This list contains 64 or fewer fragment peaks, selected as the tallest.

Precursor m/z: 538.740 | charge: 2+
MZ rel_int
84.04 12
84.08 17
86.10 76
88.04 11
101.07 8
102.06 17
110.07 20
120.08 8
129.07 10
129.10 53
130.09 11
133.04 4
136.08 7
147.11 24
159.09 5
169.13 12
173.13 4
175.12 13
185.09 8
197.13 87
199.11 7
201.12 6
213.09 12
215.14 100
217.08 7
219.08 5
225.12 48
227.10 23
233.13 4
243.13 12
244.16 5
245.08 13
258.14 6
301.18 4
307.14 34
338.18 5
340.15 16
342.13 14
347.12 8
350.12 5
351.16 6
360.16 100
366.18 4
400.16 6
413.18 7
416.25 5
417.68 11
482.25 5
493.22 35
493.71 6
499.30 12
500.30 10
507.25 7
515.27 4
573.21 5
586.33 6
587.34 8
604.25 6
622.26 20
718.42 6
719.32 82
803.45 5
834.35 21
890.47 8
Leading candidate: EIDPEWC[Carbamidomethyl]K 99%
Modified residues: carbamidomethylation on C7 | Cleavages seen: 6 of 7 | Protein match: CS domain-containing protein (PSYICH_LOCUS5678, A0A9P0CSV0) | Location: 62-69 | Neutral mass: 1075.465 Da
Peak annotations: 147.11: y1, 307.14: y2, 493.22: y3, 622.26: y4, 719.32: y5, 360.16: y5(2+), 834.35: y6, 417.68: y6(2+), 243.13: b2, 129.10: y1-H2O, 130.09: y1-NH3, 604.25: y4-H2O, 351.16: y5-H2O(2+), 225.12: b2-H2O, 340.15: b3-H2O, 102.06: a1, 215.14: a2, 185.09: int DP-CO, 199.11: int PE-CO, 213.09: int DP, 227.10: int PE, 342.13: int DPE, 347.12: int WC[Carbamidomethyl], 413.18: int PEW, 573.21: int PEWC[Carbamidomethyl], 84.04: Imm-E-H2O, 84.08: Imm-K-NH3, 86.10: Imm-L/I, 88.04: Imm-D, 133.04: Imm-C(cam), 159.09: Imm-W

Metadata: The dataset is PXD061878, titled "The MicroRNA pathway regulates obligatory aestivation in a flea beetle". Organism(s): Psylliodes chrysocephalus. Experimental condition: material: whole body, adult females (pool of 4). Proteolysis: trypsin. Peptides were fragmented with HCD and the spectra were recorded on Q Exactive.